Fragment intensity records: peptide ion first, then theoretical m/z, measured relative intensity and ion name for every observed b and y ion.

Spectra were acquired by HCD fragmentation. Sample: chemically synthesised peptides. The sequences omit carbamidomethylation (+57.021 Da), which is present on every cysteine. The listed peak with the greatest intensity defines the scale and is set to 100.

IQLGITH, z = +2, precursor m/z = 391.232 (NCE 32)
-----
156.0768		100 [y1]
257.1244		77 [y2]
242.1499		37 [b2]
540.3140		34 [y5]
427.2299		31 [y4]
370.2085		5 [y3]
668.3726		4 [y6]
-----

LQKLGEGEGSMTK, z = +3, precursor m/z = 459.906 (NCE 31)
-----
568.7844		100 [y11++]
523.2545		96 [y5]
895.3826		84 [y9]
709.3185		80 [y7]
1008.4666		75 [y10]
248.1605		43 [y2]
147.1128		39 [y1]
242.1499		27 [b2]
632.8137		27 [y12++]
379.2010		20 [y3]
370.2449		18 [b3]
466.2330		18 [y4]
652.2971		18 [y6]
838.3611		18 [y8]
483.3289		6 [b4]
669.3930		4 [b6]
504.7370		2 [y10++]
616.3030		2 [b12++]
-----

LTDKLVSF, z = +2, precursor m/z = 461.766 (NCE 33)
-----
166.0863		100 [y1]
253.1183		74 [y2]
458.2609		58 [b4]
571.3450		33 [b5]
809.4404		28 [y7]
708.3926		27 [y6]
215.1390		25 [b2]
670.4134		23 [b6]
593.3657		9 [y5]
757.4454		8 [b7]
330.1660		7 [b3]
465.2708		3 [y4]
352.1867		2 [y3]
-----

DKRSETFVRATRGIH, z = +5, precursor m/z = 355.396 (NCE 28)
-----
386.5561		100 [y10+++]
156.0768		77 [y1]
352.8736		54 [y9+++]
327.6877		21 [y6++]
579.3306		21 [y10++]
528.8067		20 [y9++]
458.5810		16 [y12+++]
455.2725		14 [y8++]
303.8508		11 [y8+++]
359.1799		9 [b6++]
405.7383		9 [y7++]
200.6188		7 [b3++]
326.1823		7 [y3]
432.7141		7 [b7++]
244.1348		5 [b4++]
400.2303		5 [b3]
429.5703		5 [y11+++]
654.3682		5 [y6]
292.1692		4 [y5++]
308.6561		4 [b5++]
373.8683		4 [b9+++]
431.2299		4 [b11+++]
643.8518		4 [y11++]
687.3679		4 [y12++]
269.1608		2 [y2]
270.8279		2 [y7+++]
483.2637		2 [b12+++]
487.2623		2 [b4]
-----